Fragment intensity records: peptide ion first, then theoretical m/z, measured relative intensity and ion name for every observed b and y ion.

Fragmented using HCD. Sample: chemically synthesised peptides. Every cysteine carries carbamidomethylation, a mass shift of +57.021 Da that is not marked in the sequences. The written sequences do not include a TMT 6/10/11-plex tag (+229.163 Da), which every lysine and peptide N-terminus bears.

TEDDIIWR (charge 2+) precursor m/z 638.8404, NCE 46
[175.119]=41 = y1
[331.218]=8 = b1
[361.198]=11 = y2
[460.260]=7 = b2
[474.282]=4 = y3
[575.287]=20 = b3
[587.366]=19 = y4
[690.314]=100 = b4
[702.393]=9 = y5
[803.398]=8 = b5
[817.420]=2 = y6

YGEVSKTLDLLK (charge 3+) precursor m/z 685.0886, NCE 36
[376.276]=33 = y1
[393.234]=14 = b1
[450.255]=3 = b2
[489.360]=14 = y2
[561.832]=12 = b6++
[579.298]=17 = b3
[602.444]=52 = y3
[612.355]=15 = b7++
[644.934]=5 = y7++
[668.897]=13 = b8++
[678.366]=10 = b4
[688.450]=10 = y8++
[717.471]=16 = y4
[726.411]=100 = b9++
[737.984]=14 = y9++
[765.398]=4 = b5
[782.953]=22 = b10++
[802.505]=4 = y10++
[830.555]=12 = y5
[831.016]=24 = y11++
[839.495]=17 = b11++
[931.603]=11 = y6
[1122.656]=1 = b6
[1375.892]=1 = y8
[1451.815]=3 = b9
[1564.899]=1 = b10

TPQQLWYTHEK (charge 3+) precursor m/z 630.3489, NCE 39
[321.692]=54 = y3++
[331.218]=46 = b1
[372.216]=20 = y4++
[376.276]=76 = y1
[453.748]=10 = y5++
[505.318]=100 = y2
[546.787]=4 = y6++
[556.329]=47 = b3
[603.329]=2 = y7++
[642.377]=68 = y3
[667.359]=4 = y8++
[684.388]=95 = b4
[743.425]=61 = y4
[757.385]=3 = b10++
[779.914]=4 = y10++
[797.472]=82 = b5
[906.488]=36 = y5
[983.551]=22 = b6
[1092.568]=15 = y6
[1146.615]=8 = b7
[1205.652]=4 = y7
[1247.662]=5 = b8

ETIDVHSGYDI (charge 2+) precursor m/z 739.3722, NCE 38
[247.129]=5 = y2
[359.213]=6 = b1
[460.260]=6 = b2
[462.753]=20 = b6++
[506.269]=13 = b7++
[534.780]=11 = b8++
[554.246]=1 = y5
[573.345]=5 = b3
[616.311]=2 = b9++
[673.825]=12 = b10++
[688.371]=100 = b4
[691.305]=4 = y6
[787.440]=59 = b5
[790.373]=2 = y7
[924.499]=3 = b6

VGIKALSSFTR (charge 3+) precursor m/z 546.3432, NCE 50
[175.119]=100 = y1
[276.167]=13 = y2
[329.239]=39 = b1
[386.260]=75 = b2
[423.235]=12 = y3
[428.805]=57 = b4++
[464.323]=48 = b5++
[499.344]=32 = b3
[510.267]=13 = y4
[520.865]=21 = b6++
[564.381]=21 = b7++
[569.843]=5 = y8++
[597.299]=16 = y5
[607.897]=3 = b8++
[654.896]=9 = y10++
[710.383]=10 = y6
[781.420]=15 = y7
[856.602]=3 = b4
[1308.784]=5 = y10

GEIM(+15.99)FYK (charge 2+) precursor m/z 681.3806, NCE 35
[287.192]=20 = b1
[376.276]=46 = y1
[416.234]=100 = b2
[529.318]=50 = b3
[539.339]=34 = y2
[676.354]=7 = b4
[686.407]=30 = y3
[823.422]=3 = b5
[833.443]=2 = y4
[946.527]=1 = y5
[986.485]=3 = b6

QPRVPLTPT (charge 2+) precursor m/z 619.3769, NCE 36
[217.118]=100 = y2
[318.166]=11 = y3
[355.729]=5 = b4++
[358.229]=49 = b1
[404.256]=7 = b5++
[455.282]=1 = b2
[460.798]=13 = b6++
[511.321]=24 = b7++
[528.303]=5 = y5
[559.848]=4 = b8++
[611.383]=15 = b3
[627.371]=1 = y6
[710.451]=6 = b4
[807.504]=1 = b5
[880.525]=35 = y8
[920.588]=11 = b6
[1021.636]=28 = b7

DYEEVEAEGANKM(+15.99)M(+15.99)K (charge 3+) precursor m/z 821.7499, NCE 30
[345.197]=100 = b1
[376.276]=40 = y1
[508.260]=34 = b2
[514.306]=11 = y4++
[523.311]=9 = y2
[635.357]=32 = y7++
[637.303]=64 = b3
[735.396]=21 = y9++
[766.346]=91 = b4
[849.452]=9 = y11++
[865.414]=62 = b5
[897.452]=60 = b12++
[913.973]=8 = y12++
[970.969]=15 = b13++
[994.457]=72 = b6
[1060.026]=8 = y14++
[1065.494]=26 = b7
[1194.536]=42 = b8
[1251.558]=11 = b9
[1322.595]=11 = b10
[1436.638]=8 = b11

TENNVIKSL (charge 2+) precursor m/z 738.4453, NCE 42
[331.218]=48 = b1
[460.260]=45 = b2
[574.303]=36 = b3
[576.392]=65 = y3
[629.382]=19 = b7++
[672.898]=6 = b8++
[688.346]=100 = b4
[689.476]=33 = y4
[787.415]=70 = b5
[788.544]=8 = y5
[900.499]=32 = b6
[902.587]=6 = y6
[1016.630]=6 = y7
[1145.673]=5 = y8

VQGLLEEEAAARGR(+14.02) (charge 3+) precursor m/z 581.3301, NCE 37
[189.135]=16 = y1
[201.632]=2 = y3++
[237.151]=4 = y4++
[246.156]=19 = y2
[272.669]=8 = y5++
[308.188]=89 = y6++
[329.239]=35 = b1
[372.709]=58 = y7++
[402.257]=3 = y3
[437.230]=60 = y8++
[457.297]=20 = b2
[473.294]=7 = y4
[501.752]=10 = y9++
[514.319]=61 = b3
[544.331]=12 = y5
[558.294]=15 = y10++
[614.836]=6 = y11++
[615.369]=17 = y6
[627.403]=100 = b4
[643.347]=28 = y12++
[707.376]=48 = y13++
[740.487]=54 = b5
[744.411]=10 = y7
[748.917]=8 = b12++
[777.428]=9 = b13++
[869.529]=36 = b6
[873.454]=7 = y8
[998.572]=19 = b7
[1002.496]=6 = y9
[1115.580]=5 = y10
[1127.615]=10 = b8
[1198.652]=2 = b9

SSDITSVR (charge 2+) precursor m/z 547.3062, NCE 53
[175.119]=58 = y1
[274.187]=6 = y2
[317.202]=9 = b1
[361.219]=4 = y3
[404.234]=8 = b2
[462.267]=3 = y4
[519.261]=100 = b3
[575.351]=13 = y5
[632.345]=11 = b4
[690.378]=2 = y6
[733.393]=4 = b5

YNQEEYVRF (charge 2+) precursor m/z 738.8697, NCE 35
[166.086]=15 = y1
[322.187]=21 = y2
[393.234]=46 = b1
[421.256]=10 = y3
[507.276]=34 = b2
[635.335]=37 = b3
[713.362]=37 = y5
[764.378]=60 = b4
[842.404]=9 = y6
[893.420]=100 = b5
[970.463]=7 = y7
[1056.484]=41 = b6
[1084.506]=27 = y8
[1155.552]=20 = b7